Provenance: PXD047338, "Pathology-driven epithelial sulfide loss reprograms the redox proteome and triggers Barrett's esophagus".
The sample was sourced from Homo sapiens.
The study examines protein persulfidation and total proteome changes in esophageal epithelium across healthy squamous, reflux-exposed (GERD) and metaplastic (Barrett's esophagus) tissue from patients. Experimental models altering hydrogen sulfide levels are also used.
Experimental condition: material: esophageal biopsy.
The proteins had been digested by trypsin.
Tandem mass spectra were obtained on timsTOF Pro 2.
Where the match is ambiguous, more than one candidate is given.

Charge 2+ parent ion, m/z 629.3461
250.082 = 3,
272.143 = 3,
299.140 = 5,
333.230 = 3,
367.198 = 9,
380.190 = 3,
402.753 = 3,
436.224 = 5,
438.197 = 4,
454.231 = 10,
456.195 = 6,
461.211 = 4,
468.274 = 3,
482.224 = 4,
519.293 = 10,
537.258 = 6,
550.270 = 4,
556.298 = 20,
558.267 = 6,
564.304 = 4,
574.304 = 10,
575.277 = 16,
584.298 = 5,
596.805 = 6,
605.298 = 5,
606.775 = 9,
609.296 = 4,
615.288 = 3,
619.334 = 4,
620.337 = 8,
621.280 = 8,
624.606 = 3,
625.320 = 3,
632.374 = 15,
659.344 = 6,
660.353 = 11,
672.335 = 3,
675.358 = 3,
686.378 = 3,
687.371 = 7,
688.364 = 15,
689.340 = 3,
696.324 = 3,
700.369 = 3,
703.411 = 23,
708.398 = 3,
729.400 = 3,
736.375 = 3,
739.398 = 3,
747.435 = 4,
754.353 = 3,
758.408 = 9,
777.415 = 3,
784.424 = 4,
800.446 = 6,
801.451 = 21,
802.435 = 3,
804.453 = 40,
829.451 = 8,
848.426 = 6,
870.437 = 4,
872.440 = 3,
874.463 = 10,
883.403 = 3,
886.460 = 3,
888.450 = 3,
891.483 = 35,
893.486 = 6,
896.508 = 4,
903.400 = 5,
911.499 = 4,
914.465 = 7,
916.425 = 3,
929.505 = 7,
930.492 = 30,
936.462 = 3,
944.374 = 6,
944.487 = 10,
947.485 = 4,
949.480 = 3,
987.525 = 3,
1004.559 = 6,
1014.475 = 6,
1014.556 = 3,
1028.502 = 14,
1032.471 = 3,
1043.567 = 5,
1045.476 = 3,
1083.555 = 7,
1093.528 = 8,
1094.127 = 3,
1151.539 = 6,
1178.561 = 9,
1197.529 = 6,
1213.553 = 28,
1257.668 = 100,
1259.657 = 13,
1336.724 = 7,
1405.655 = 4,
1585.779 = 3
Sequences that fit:
  [-18.0106]-EAALSTALSEKR - more likely than not, 65%
Precursor neutral mass: 1256.678 Da
Ions assigned:
| m/z | ion |
|---|---|
| 367.198 | b(4) |
| 436.224 | b(5)-18 |
| 454.231 | b(5) |
| 519.293 | y(4) |
| 537.258 | b(6)-18 |
| 620.337 | precursor-18^2 |
| 632.374 | y(5) |
| 686.378 | y(6)-17 |
| 703.411 | y(6) |
| 739.398 | b(8) |
| 804.453 | y(7) |
| 874.463 | y(8)-17 |
| 891.483 | y(8) |
| 1004.559 | y(9) |
| 1083.555 | b(11) |